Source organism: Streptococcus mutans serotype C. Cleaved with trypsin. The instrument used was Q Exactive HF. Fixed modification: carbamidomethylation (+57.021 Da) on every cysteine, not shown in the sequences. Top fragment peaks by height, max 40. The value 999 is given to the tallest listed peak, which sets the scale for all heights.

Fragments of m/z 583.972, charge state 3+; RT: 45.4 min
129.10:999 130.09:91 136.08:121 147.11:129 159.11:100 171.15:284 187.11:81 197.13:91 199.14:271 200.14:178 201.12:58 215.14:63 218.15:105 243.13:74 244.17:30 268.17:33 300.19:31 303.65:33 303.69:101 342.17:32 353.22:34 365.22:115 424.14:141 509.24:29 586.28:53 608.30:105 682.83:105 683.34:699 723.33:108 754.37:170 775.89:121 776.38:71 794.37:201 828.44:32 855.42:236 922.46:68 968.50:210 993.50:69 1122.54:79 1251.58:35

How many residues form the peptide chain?
It has 17 residues.

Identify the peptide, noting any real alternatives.
AKSVLEEAKADGADFAK
Confidence in the match: 0.99
Other candidates: -

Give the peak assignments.
147.11	y1 +K
218.15	y2 +A
365.22	y3 +F
608.30	y6 +GAD
723.33	y7 +D
794.37	y8 +A
922.46	y9 +K
993.50	y10 +A
1122.54	y11 +E
1251.58	y12 +E
682.83	y13^2 +L
775.89	y15^2 +SV
200.14	b2 +AK
828.44	b8
129.10	y1-H2O
130.09	y1-NH3
201.12	y2-NH3
300.19	internal SVL